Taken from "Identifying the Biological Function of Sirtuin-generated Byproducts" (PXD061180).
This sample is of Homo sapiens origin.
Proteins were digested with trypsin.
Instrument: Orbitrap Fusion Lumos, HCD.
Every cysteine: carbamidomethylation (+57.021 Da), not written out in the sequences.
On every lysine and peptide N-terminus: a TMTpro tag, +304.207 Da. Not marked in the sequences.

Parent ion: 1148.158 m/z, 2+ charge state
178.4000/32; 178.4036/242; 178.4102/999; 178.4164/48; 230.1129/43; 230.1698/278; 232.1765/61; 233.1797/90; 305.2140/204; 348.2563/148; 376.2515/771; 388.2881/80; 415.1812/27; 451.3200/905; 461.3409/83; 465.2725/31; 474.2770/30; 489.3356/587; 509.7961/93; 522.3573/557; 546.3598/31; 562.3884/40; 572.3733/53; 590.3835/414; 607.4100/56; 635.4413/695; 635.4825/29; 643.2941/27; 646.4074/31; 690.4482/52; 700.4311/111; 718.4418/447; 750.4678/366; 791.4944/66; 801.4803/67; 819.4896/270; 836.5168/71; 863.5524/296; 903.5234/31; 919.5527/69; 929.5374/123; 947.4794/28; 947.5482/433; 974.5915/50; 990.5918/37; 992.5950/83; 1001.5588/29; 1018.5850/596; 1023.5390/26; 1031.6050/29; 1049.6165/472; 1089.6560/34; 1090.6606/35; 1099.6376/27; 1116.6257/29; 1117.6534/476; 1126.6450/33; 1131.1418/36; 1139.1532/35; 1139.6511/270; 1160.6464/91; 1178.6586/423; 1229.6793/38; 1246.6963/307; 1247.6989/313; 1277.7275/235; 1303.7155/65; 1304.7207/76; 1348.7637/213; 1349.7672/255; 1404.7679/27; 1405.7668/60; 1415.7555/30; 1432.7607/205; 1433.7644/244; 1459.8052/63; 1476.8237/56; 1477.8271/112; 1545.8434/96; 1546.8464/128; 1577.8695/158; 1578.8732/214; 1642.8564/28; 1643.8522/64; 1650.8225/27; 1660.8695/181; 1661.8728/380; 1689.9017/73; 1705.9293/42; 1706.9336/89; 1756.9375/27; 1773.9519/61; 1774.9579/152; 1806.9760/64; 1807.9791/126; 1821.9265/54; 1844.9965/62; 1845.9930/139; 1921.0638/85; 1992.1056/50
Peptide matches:
1) ALTQTQAVEGEIDLAK	99%
Modified residues: only the fixed ones; Calculated monoisotopic mass: 2294.2979 Da; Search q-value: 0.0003; Termini: one end was not made by the enzyme; Order not fixed by the main ion series: none
Peak identities:
  230.11 internal-TQ
  305.21 tag ion
  348.26 a1+
  376.25 b1+
  415.18 internal-VEGE
  451.32 y1+
  461.34 a2+
  489.34 b2+
  522.36 y2+
  562.39 a3+
  572.37 b3-H2O+
  590.38 b3+
  635.44 y3+
  690.45 a4+
  700.43 b4-H2O+
  718.44 b4+
  750.47 y4+
  791.49 a5+
  801.48 b5-H2O+
  819.49 b5+
  863.55 y5+
  919.55 a6+
  929.54 b6-H2O+
  947.55 b6+
  974.59 y6-H2O+
  990.59 a7+
  992.60 y6+
  1001.56 b7-NH3+
  1018.59 b7+
  1031.61 y7-H2O+
  1049.62 y7+
  1089.66 a8+
  1090.66 a8+ isotope
  1099.64 b8-H2O+
  1117.65 b8+
  1139.15 parent-H2O++
  1139.65 parent-NH3++
  1160.65 y8-H2O+
  1178.66 y8+
  1229.68 b9-NH3+
  1246.70 b9+
  1247.70 b9+ isotope
  1277.73 y9+
  1303.72 b10+
  1304.72 b10+ isotope
  1348.76 y10+
  1349.77 y10+ isotope
  1404.77 a11+
  1432.76 b11+
  1433.76 b11+ isotope
  1459.81 y11-NH3+
  1476.82 y11+
  1545.84 b12+
  1546.85 b12+ isotope
  1577.87 y12+
  1578.87 y12+ isotope
  1642.86 b13-H2O+
  1643.85 b13-NH3+
  1660.87 b13+
  1705.93 y13+
  1756.94 b14-NH3+
  1773.95 b14+
  1806.98 y14+
  1807.98 y14+ isotope
  1845.00 b15+